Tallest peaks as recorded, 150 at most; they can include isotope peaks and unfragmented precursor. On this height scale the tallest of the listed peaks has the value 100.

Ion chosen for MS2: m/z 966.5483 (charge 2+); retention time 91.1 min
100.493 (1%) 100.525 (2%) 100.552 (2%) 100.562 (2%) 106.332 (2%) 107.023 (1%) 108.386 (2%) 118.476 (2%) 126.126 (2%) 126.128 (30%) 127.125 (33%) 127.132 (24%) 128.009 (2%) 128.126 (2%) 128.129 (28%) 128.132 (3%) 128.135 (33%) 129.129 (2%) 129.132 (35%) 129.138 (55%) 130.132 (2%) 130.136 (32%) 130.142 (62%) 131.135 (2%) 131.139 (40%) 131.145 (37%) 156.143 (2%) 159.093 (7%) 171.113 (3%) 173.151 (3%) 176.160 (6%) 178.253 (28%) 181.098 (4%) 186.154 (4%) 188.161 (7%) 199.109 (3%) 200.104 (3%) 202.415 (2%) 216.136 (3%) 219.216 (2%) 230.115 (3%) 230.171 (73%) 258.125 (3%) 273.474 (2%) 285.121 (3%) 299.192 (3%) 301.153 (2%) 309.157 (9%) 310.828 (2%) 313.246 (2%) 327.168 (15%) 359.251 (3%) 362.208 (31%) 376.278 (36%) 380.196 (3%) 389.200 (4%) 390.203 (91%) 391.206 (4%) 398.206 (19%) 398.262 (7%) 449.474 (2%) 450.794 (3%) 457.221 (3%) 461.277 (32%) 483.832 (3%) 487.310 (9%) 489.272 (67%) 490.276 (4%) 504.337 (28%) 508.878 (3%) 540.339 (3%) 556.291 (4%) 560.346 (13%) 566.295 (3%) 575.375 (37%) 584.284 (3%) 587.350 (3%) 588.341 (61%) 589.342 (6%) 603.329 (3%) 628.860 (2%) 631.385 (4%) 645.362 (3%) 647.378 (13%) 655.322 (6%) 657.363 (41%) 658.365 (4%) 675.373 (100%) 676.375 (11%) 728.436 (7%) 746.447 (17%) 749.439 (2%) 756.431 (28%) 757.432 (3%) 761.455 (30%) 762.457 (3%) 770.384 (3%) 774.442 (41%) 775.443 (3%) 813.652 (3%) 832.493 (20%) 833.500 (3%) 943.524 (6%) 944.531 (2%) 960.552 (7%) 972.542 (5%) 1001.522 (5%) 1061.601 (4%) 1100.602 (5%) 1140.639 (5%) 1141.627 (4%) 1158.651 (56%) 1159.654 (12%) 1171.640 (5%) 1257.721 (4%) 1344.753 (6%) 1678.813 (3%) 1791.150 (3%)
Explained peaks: 126.126 [reporter], 126.128 [reporter], 127.125 [reporter], 127.132 [reporter], 128.126 [reporter], 128.129 [reporter], 128.132 [reporter], 128.135 [reporter], 129.129 [reporter], 129.132 [reporter], 129.138 [reporter], 130.132 [reporter], 130.136 [reporter], 130.142 [reporter], 131.135 [reporter], 131.139 [reporter], 131.145 [reporter], 159.093 [imm(W)], 171.113 [int PT-CO], 181.098 [int PT-H2O], 199.109 [int PT], 200.104 [int QA], 230.115 [int TQ], 230.171 [intact tag], 258.125 [int AW], 301.153 [int TQA], 309.157 [int PTQ-H2O], 327.168 [int PTQ], 359.251 [y1-NH3], 362.208 [a1], 376.278 [y1], 390.203 [b1], 391.206 [b1 isotope], 398.206 [int PTQA], 457.221 [int QAWA], 461.277 [a2], 487.310 [y2-NH3], 489.272 [b2], 490.276 [b2 isotope], 504.337 [y2], 560.346 [a3], 575.375 [y3], 584.284 [int PTQAW], 588.341 [b3], 589.342 [b3 isotope], 647.378 [a4], 655.322 [int PTQAWA], 657.363 [b4-H2O], 658.365 [b4-H2O isotope], 675.373 [b4], 676.375 [b4 isotope], 746.447 [a5], 756.431 [b5-H2O], 757.432 [b5-H2O isotope], 761.455 [y4], 762.457 [y4 isotope], 774.442 [b5], 775.443 [b5 isotope], 832.493 [y5], 833.500 [y5 isotope], 943.524 [y6-NH3], 944.531 [y6-NH3 isotope], 960.552 [y6], 972.542 [b7], 1061.601 [y7], 1100.602 [b8], 1140.639 [y8-H2O], 1141.627 [y8-NH3], 1158.651 [y8], 1159.654 [y8 isotope], 1171.640 [b9], 1257.721 [y9], 1344.753 [y10]
Possible peptides:
1. [+229.1629]-C[+57.0215]VVSVPTQAWAQK[+229.1629]: almost certain, 99%
Mods: a TMT 6/10/11-plex tag on the N-terminus, carbamidomethylation on C1 and a TMT 6/10/11-plex tag on K13
Mass error: +6.0 ppm
Intensity explained: 90%
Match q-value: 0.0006
Precursor neutral mass: 1931.082 Da
Peptide ends: one end was not made by the enzyme

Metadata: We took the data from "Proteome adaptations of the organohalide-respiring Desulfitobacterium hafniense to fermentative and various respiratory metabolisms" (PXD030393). The sample material stems from Desulfitobacterium hafniense DCB-2. The sample: strain: DCB-2; material: cells; extract: OFF-Gel peptide fraction; fraction: 12. enzyme=trypsin. The spectra come from Orbitrap Fusion Lumos, and fragmentation was by HCD.